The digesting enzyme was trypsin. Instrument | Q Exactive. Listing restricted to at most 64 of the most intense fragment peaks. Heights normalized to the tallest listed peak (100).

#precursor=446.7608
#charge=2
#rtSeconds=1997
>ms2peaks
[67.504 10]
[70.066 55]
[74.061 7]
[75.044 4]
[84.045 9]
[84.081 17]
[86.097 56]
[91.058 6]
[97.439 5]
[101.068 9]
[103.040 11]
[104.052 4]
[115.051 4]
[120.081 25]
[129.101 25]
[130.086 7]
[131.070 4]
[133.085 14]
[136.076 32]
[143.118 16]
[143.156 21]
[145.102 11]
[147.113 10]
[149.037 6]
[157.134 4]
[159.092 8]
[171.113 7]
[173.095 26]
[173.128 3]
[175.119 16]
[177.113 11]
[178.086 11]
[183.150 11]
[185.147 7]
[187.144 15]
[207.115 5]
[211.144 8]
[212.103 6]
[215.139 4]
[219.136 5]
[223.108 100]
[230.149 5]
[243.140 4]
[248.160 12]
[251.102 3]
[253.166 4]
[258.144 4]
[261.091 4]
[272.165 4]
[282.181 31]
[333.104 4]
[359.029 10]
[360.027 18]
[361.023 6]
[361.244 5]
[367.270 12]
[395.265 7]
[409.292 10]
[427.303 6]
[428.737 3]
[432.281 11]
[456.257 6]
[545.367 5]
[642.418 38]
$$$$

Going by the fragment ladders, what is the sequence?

The neutral mass of the precursor (m/z 446.7608, 2+) is 891.507 Da.

Reading from the C-terminal end, the y series starts at water plus a proton (19.018):
y1 147.113: +128.095 = K
y2 248.160: +101.047 = T
y3 361.244: +113.084 = L/I
y4 432.281: +71.037 = A
y5 545.367: +113.086 = L/I
y6 642.418: +97.051 = P
Subtract the last y ion from the whole peptide (MH+): 250.10 = a mass that would fit S + Y

These singly charged ions give only part of the sequence: (250.10 Da)PLALTK. L is written for L/I.

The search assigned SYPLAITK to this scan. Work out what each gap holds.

250.10 = SY (calculated 250.095)
The peptide's calculated mass is 891.507 Da.

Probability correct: 99%
What each peak is:
a2	223.108
immonium L/I	86.097
immonium P	70.066
y6	642.418
immonium Y	136.076
internal-PLA	282.181
y1-H2O	129.101
immonium K-NH3	84.081
internal-IT-CO	187.144
y2	248.160
y4	432.281
internal-PL-CO	183.150
y1	147.113
internal-PL	211.144
immonium T	74.061
internal-PLAI	395.265
y1-NH3	130.086
y5	545.367
y3	361.244
y2-H2O	230.149
internal-IT	215.139
b2	251.102